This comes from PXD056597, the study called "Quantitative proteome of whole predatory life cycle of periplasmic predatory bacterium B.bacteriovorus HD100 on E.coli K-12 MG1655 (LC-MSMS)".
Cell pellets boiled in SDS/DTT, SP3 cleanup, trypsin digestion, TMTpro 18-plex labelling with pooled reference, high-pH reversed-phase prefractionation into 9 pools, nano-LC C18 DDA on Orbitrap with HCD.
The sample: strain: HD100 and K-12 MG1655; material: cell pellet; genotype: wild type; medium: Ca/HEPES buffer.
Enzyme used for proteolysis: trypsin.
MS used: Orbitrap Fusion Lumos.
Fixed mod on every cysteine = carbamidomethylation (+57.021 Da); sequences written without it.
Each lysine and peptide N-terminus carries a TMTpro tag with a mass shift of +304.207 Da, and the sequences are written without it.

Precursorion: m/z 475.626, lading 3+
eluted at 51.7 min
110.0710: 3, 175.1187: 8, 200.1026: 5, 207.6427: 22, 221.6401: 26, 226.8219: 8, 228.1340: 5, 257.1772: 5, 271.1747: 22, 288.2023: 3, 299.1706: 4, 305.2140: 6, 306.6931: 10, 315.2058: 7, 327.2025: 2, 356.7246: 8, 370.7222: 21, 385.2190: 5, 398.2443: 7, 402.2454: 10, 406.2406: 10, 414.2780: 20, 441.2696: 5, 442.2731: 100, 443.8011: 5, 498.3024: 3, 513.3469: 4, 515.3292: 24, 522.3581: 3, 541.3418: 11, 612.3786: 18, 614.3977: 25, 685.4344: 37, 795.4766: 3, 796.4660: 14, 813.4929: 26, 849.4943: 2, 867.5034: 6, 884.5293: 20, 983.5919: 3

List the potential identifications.
HVAQAVINIR, probability 99%

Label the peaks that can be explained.
442.2731	b1
685.4344	y6
813.4929	y7
221.6401	b1++
614.3977	y5
515.3292	y4
271.1747	b2++
370.7222	b4++
414.2780	a1
884.5293	y8
612.3786	b3
796.4660	y7-NH3
541.3418	b2
402.2454	y3
306.6931	b3++
406.2406	b5++
175.1187	y1
867.5034	y8-NH3
305.2140	intact tag
385.2190	y3-NH3
228.1340	IN internal
200.1026	AQ internal
513.3469	a2
299.1706	VAQ internal
983.5919	y9
110.0710	immonium H
288.2023	y2
498.3024	y4-NH3
327.2025	VIN internal

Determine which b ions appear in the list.
b1, b2, b3, b4 and b5.

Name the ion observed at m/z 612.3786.
Peak at m/z 612.3786, assigned b3: the first 3 residues (HVA), charge 1+.